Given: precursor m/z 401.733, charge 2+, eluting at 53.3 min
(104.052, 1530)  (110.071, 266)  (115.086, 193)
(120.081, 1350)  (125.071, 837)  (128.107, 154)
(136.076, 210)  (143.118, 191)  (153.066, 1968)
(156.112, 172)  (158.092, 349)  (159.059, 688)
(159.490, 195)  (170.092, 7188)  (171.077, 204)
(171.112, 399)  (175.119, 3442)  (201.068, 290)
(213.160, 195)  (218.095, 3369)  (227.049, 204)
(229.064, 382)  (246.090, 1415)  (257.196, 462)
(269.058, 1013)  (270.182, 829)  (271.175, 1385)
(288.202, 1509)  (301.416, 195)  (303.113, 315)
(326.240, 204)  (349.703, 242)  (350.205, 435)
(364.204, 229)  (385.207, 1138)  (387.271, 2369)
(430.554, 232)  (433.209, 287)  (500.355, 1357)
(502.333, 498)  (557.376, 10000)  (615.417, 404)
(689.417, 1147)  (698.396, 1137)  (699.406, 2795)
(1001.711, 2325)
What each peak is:
| m/z | ion |
|---|---|
| 104.052 | immonium M |
| 143.118 | internal GL-CO |
| 158.092 | y1-NH3 |
| 171.112 | internal GL |
| 175.119 | y1 |
| 213.160 | internal LV |
| 218.095 | a2 |
| 229.064 | b2-NH3 |
| 246.090 | b2 |
| 270.182 | internal GLV |
| 271.175 | y2-NH3 |
| 288.202 | y2 |
| 303.113 | b3 |
| 387.271 | y3 |
| 500.355 | y4 |
| 557.376 | y5 |
Best match: NMGLVLR (0.99)
Mods: none; Elemental formula: C34H63N11O9S; Theoretical neutral mass: 801.4531 Da; Share of listed intensity explained: 52%; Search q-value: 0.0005

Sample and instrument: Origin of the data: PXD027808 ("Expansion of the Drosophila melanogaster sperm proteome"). The sample under study is from Drosophila melanogaster. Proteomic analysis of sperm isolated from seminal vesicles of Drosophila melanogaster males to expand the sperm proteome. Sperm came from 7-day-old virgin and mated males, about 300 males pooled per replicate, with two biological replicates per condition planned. The sample: strain: w1118; material: sperm from seminal vesicles; time: 7 days old; medium: cornmeal medium. The enzyme used for digestion was trypsin. Acquisition was done on Q Exactive.